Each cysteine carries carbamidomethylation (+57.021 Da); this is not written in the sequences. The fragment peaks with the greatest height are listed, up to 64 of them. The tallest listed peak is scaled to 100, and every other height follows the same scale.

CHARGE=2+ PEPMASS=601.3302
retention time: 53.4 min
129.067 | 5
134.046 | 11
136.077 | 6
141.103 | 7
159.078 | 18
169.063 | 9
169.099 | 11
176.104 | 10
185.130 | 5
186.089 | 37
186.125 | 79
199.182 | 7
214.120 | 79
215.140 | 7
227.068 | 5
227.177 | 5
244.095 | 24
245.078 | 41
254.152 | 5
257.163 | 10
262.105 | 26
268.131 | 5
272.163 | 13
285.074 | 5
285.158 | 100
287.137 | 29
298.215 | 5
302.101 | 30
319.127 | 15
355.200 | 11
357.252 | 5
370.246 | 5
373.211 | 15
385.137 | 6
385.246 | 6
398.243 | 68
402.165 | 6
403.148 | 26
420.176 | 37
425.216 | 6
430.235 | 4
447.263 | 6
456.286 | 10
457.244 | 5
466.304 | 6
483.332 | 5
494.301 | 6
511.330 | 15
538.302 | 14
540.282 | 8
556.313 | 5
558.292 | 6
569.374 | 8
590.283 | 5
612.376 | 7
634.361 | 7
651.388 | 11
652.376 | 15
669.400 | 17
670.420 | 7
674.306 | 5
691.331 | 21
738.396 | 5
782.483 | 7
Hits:
1) NVALITGITGQD (near certain)
Modifications: none; Molecular formula: C51H88N14O19; Theoretical neutral mass: 1200.6350 Da; Precursor mass error: +9.0 ppm; Intensity explained: 83%; From protein: GDP-mannose 4,6 dehydratase (GMDS, O60547); Protein's organism: Homo sapiens; Neutral mass: 1200.646 Da
Matched peaks: y1 (134.046), int. TG (159.078), int. AL (185.130), int. GQ (186.089), a2 (186.125), int. LI-28 (199.182), b2 (214.120), int. IT (215.140), int. LI (227.177), y2-18 (244.095), y2-17 (245.078), int. ITG-18 (254.152), a3 (257.163), y2 (262.105), b3-17 (268.131), int. ITG (272.163), b3 (285.158), int. TGQ (287.137), int. ALI (298.215), y3-17 (302.101), y3 (319.127), a4 (370.246), int. TGIT (373.211), int. LITG (385.246), b4 (398.243), y4-18 (402.165), y4-17 (403.148), y4 (420.176), a5 (483.332), b5-17 (494.301), b5 (511.330), y6 (590.283), b6 (612.376), b7-18 (651.388), b7-17 (652.376), b7 (669.400), y7-17 (674.306), y7 (691.331), b8 (782.483)

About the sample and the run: The origin of the sample is Homo sapiens. MS/MS fragmentation: HCD.